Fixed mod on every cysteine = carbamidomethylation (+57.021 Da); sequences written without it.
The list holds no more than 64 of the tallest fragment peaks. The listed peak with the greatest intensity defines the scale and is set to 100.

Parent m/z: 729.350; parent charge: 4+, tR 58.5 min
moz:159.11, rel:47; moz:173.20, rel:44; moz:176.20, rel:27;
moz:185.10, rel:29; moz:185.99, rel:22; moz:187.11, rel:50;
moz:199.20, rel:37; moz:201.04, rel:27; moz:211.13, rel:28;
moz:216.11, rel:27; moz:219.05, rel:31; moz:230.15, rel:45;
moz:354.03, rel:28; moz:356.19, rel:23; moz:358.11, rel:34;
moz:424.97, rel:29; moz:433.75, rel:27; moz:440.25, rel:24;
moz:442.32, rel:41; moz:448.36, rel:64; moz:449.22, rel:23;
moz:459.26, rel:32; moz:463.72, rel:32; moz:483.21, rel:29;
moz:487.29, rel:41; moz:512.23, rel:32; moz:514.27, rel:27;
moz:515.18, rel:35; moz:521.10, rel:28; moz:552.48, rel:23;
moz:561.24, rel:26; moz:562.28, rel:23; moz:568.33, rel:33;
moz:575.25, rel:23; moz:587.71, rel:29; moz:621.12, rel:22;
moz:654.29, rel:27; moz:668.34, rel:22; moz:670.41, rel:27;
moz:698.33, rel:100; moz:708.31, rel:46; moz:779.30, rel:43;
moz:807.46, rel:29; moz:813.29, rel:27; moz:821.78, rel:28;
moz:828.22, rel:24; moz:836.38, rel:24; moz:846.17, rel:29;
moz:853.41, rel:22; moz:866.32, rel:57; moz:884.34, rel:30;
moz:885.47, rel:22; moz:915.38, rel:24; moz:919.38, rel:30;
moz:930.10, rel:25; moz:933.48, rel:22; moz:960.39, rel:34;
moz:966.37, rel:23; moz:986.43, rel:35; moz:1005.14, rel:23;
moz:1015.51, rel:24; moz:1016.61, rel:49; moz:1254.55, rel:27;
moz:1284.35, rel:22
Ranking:
1. HYGPGWVSMANAGKDTN[+0.9840]GSQFFITTVK (0.45)
2. HYGPGWVSMAN[+0.9840]AGKDTNGSQFFITTVK (0.40)
Positional isomers that this scan does not fully resolve.
Taxon: Homo sapiens
Measured neutral mass: 2913.371 Da
Ions assigned, assuming the first:
moz:159.11, rel:47, ion:imm. W; moz:173.20, rel:44, ion:?; moz:176.20, rel:27, ion:?;
moz:185.10, rel:29, ion:?; moz:185.99, rel:22, ion:?; moz:187.11, rel:50, ion:?;
moz:199.20, rel:37, ion:?; moz:201.04, rel:27, ion:?; moz:211.13, rel:28, ion:?;
moz:216.11, rel:27, ion:?; moz:219.05, rel:31, ion:?; moz:230.15, rel:45, ion:?;
moz:354.03, rel:28, ion:?; moz:356.19, rel:23, ion:?; moz:358.11, rel:34, ion:b3;
moz:424.97, rel:29, ion:?; moz:433.75, rel:27, ion:?; moz:440.25, rel:24, ion:?;
moz:442.32, rel:41, ion:?; moz:448.36, rel:64, ion:y4; moz:449.22, rel:23, ion:y4 13C;
moz:459.26, rel:32, ion:?; moz:463.72, rel:32, ion:?; moz:483.21, rel:29, ion:?;
moz:487.29, rel:41, ion:?; moz:512.23, rel:32, ion:b5; moz:514.27, rel:27, ion:?;
moz:515.18, rel:35, ion:?; moz:521.10, rel:28, ion:?; moz:552.48, rel:23, ion:?;
moz:561.24, rel:26, ion:y5; moz:562.28, rel:23, ion:?; moz:568.33, rel:33, ion:?;
moz:575.25, rel:23, ion:?; moz:587.71, rel:29, ion:?; moz:621.12, rel:22, ion:?;
moz:654.29, rel:27, ion:?; moz:668.34, rel:22, ion:?; moz:670.41, rel:27, ion:?;
moz:698.33, rel:100, ion:b6; moz:708.31, rel:46, ion:y6; moz:779.30, rel:43, ion:b7-H2O;
moz:807.46, rel:29, ion:?; moz:813.29, rel:27, ion:?; moz:821.78, rel:28, ion:?;
moz:828.22, rel:24, ion:?; moz:836.38, rel:24, ion:?; moz:846.17, rel:29, ion:?;
moz:853.41, rel:22, ion:y24+++; moz:866.32, rel:57, ion:?; moz:884.34, rel:30, ion:b8;
moz:885.47, rel:22, ion:?; moz:915.38, rel:24, ion:y17++; moz:919.38, rel:30, ion:?;
moz:930.10, rel:25, ion:?; moz:933.48, rel:22, ion:?; moz:960.39, rel:34, ion:?;
moz:966.37, rel:23, ion:b19++; moz:986.43, rel:35, ion:?; moz:1005.14, rel:23, ion:?;
moz:1015.51, rel:24, ion:b9; moz:1016.61, rel:49, ion:?; moz:1254.55, rel:27, ion:b12-NH3;
moz:1284.35, rel:22, ion:?

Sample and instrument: Sample from Homo sapiens. Recorded for this sample: strain: U2OS; material: cell lysate immunoprecipitate; treatment: neocarzinostatin; time: 2 h; antibody: S2P-RNAPII; extract: immunoprecipitation, on-bead digestion. Proteins were cut into peptides with trypsin. Which instrument and fragmentation? Orbitrap Fusion Lumos and HCD. The fragment scans are low resolution (about ±0.5 m/z).